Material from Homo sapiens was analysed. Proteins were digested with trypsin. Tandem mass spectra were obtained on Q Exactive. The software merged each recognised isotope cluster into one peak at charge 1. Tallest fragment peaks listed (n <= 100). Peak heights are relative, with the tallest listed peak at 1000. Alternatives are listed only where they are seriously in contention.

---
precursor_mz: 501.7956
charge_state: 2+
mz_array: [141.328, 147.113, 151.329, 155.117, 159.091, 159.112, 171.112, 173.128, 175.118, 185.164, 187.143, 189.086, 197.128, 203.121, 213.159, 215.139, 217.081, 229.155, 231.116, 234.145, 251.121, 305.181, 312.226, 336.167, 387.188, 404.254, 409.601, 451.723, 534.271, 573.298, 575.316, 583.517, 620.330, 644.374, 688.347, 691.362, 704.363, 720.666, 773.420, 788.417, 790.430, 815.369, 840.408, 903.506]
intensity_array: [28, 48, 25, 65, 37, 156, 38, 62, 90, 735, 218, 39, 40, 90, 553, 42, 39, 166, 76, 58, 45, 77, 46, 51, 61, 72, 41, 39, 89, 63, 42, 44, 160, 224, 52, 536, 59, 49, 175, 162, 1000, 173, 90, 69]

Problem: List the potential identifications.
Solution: VLVATDVASK (confidence 0.99)

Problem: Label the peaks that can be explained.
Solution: y8 at 790.43, a2 at 185.16, b2 at 213.16, y7 at 691.36, y6 at 620.33, y3 at 305.18, y4 at 404.25, y9 at 903.51, VATD internal at 387.19, y2 at 234.15, y1 at 147.11, b3 at 312.23, TD-CO internal at 189.09, TD internal at 217.08, VA internal at 171.11

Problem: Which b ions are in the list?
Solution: b2 and b3.

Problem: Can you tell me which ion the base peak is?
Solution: At m/z 790.430: y8, corresponding to the last 8 residues (VATDVASK), charge 1+.

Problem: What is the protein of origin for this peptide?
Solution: Probable ATP-dependent RNA helicase DDX41 (DDX41, Q9UJV9), residues 485 to 494.

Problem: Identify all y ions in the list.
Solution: y1, y2, y3, y4, y6, y7, y8 and y9.